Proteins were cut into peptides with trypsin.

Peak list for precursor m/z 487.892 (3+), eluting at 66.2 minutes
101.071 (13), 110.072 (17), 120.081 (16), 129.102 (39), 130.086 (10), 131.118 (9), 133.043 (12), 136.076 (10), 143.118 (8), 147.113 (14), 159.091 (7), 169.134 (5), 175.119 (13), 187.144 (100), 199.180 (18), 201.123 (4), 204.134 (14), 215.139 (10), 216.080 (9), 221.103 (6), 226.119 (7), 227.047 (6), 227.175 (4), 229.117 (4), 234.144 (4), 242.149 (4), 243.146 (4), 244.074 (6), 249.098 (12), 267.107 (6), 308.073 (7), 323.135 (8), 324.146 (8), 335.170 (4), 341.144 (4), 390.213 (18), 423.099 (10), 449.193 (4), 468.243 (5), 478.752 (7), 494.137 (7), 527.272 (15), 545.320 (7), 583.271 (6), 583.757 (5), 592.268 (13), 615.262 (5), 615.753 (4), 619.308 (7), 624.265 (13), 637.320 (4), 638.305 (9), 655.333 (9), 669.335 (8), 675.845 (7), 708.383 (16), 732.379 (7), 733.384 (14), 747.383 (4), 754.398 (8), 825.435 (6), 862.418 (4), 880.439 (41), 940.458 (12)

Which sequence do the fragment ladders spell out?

The precursor has m/z 487.892 and charge 3+, which gives a neutral mass of 1460.654 Da.

Reading from the C-terminal end, the y series starts at water plus a proton (19.018):
y1 147.113: +128.095 = K
y2 204.134: +57.021 = G
y3 390.213: +186.079 = W
y4 527.272: +137.059 = H
y5 655.333: +128.061 = Q
y6 754.398: +99.065 = V
y7 825.435: +71.037 = A
y8 940.458: +115.023 = D
Remaining mass between the last y ion and MH+: 521.20 = a gap of unknown composition

The steps fix <gap 521.20>DAVQHWGK, where a mass stands for residues that they leave open.

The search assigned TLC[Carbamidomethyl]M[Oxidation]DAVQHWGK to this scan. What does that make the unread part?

TLC[Carbamidomethyl]M[Oxidation] accounts for the 521.20 gap (calc. 521.198).
The whole peptide comes to 1460.654 Da, against 1460.654 measured.

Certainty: confident
Marked peaks:
a2: 187.14
y1-H2O: 129.10
y3: 390.21
imm H: 110.07
y4: 527.27
y2: 204.13
y1: 147.11
y10-CH4SO^2: 592.27
imm Q: 101.07
y10^2: 624.27
y8: 940.46
imm C(cam): 133.04
b2: 215.14
y1-NH3: 130.09
internal C[Carbamidomethyl]M[Oxidation]D: 423.10
y5: 655.33
y5-NH3: 638.31
y6: 754.40
internal C[Carbamidomethyl]M[Oxidation]DA: 494.14
imm W: 159.09
y7: 825.44
y10-H2O^2: 615.26
y10-NH3^2: 615.75